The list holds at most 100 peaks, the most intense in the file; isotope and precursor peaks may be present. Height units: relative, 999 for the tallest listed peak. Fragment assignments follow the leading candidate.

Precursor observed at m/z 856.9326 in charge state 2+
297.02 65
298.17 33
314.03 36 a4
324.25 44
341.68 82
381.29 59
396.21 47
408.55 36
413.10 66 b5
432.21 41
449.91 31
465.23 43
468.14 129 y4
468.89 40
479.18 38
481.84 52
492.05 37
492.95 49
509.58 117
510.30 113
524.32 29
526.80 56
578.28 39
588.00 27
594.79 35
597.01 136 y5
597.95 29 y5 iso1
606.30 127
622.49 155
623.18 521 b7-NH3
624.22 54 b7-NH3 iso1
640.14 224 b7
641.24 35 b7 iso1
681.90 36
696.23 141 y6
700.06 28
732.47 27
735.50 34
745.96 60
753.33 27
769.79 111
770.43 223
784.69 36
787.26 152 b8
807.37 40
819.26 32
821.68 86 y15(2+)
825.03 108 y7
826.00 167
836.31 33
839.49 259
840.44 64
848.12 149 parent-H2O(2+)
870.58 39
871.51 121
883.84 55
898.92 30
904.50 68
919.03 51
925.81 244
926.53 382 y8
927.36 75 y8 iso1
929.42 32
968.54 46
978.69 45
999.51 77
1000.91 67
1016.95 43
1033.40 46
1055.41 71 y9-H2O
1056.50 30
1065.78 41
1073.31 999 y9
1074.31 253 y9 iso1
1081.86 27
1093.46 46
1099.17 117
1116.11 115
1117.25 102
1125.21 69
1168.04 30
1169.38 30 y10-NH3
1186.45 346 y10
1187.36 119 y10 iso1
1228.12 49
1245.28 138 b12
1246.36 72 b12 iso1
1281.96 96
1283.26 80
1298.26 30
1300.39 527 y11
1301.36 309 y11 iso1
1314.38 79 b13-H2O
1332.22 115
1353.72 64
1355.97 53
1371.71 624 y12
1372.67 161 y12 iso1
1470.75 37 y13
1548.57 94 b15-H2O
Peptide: AGNVANLFTEVESSFK 99%
PTMs: none
Elemental formula: C76H117N19O26
Calculated monoisotopic mass: 1711.8417 Da
Mass error: +5.2 ppm
Intensity explained: 57%
Bonds covered: 11 of 15
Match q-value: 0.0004
From protein: N-acetyl-gamma-glutamyl-phosphate reductase (argC, A0A2T5IIP9)
Residues: 187-202
Precursor neutral mass: 1711.851 Da
Stretches of unproven order: G2-N3, S13-K16

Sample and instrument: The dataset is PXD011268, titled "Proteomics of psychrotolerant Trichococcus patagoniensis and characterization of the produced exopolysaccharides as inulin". Organism of origin: Trichococcus patagoniensis. Recorded for this sample: strain: DSM 18806T; material: cells; treatment: growth at 30 °C; extract: French press lysate, in-gel tryptic digest; fraction: gel slice c. Protease: trypsin. MS/MS on LTQ Orbitrap, fragmentation by CID. Fragments were measured at unit resolution, so match them within 0.5 m/z.